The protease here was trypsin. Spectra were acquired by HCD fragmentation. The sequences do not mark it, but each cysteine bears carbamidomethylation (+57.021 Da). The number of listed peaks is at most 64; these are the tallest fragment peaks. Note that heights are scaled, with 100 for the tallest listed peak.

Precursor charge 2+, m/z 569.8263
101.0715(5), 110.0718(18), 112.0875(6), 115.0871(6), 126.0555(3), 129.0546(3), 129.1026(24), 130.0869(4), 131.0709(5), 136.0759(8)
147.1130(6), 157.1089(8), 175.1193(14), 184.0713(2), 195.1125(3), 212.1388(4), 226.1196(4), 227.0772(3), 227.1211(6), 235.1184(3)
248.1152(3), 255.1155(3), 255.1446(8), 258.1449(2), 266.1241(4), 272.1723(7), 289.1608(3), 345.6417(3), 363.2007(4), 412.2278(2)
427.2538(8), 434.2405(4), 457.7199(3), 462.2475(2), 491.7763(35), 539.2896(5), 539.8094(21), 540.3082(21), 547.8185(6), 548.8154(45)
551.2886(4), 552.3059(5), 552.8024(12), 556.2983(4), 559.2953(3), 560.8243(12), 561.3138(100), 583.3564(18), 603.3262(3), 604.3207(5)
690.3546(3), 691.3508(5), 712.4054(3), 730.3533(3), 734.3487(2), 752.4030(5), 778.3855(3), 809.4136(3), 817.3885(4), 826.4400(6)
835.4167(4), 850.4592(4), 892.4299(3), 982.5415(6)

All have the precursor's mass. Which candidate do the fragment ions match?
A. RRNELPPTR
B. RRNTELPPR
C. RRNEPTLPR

C
Matching the b and y ions to the spectrum gives 8 for A, 8 for B and 10 for C.

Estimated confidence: 0.99
Fragment matches: 561.31 precursor-NH3++, 491.78 y8++, 583.36 y5, 175.12 y1, 560.82 precursor-H2O++, 157.11 y1-H2O, 255.14 y2-NH3, 427.25 b3, 272.17 y2, 982.54 y8, 112.09 imm. R-NH3, 826.44 y7, 556.30 b4, 850.46 b7-NH3, 434.24 b7++, 712.41 y6, 809.41 y7-NH3